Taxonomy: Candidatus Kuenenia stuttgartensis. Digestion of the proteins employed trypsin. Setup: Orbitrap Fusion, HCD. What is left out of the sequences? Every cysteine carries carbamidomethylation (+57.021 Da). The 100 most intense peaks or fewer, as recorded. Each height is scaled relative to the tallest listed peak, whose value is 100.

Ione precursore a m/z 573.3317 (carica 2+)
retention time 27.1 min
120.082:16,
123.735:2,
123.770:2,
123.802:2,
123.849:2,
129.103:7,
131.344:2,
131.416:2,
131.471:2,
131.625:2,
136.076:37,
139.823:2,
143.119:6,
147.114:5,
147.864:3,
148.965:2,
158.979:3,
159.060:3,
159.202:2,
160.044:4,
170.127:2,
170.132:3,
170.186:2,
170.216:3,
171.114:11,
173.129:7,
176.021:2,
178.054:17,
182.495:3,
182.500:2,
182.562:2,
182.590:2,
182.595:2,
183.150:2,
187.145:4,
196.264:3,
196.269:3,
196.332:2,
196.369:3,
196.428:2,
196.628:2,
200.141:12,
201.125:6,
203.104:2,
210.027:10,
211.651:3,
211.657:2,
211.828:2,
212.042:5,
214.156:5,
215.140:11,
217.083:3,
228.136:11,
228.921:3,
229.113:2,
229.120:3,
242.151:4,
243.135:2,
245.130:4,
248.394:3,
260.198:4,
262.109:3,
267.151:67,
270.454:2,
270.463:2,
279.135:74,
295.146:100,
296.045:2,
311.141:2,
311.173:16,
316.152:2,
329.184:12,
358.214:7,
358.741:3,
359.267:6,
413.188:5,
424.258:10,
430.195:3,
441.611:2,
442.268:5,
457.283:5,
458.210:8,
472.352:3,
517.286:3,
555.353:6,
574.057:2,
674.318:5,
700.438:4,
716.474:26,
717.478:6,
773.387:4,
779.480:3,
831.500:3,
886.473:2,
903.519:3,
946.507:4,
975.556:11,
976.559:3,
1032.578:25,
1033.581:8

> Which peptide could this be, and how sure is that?
LGGSDPFIVLK, 0.99

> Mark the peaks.
* 120.082 = imm. F
* 129.103 = y1-H2O
* 143.119 = a2
* 147.114 = y1
* 171.114 = b2
* 200.141 = a3
* 228.136 = b3
* 260.198 = y2
* 358.214 = int. PFI
* 358.741 = y6++
* 359.267 = y3
* 430.195 = b5
* 457.283 = int. PFIV
* 472.352 = y4
* 674.318 = b7
* 716.474 = y6
* 717.478 = y6 isotope
* 831.500 = y7
* 886.473 = b9
* 975.556 = y9
* 976.559 = y9 isotope
* 1032.578 = y10
* 1033.581 = y10 isotope

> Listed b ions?
b2, b3, b5, b7 and b9.

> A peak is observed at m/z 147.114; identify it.
The signal at m/z 147.114 is annotated y1: the last residue (K), charge 1+.

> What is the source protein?
Similar to succinate-semialdehyde dehydrogenase [NADP+] (gabD, Q1Q6T5, Kuenenia stuttgartiensis), residues 229 to 239.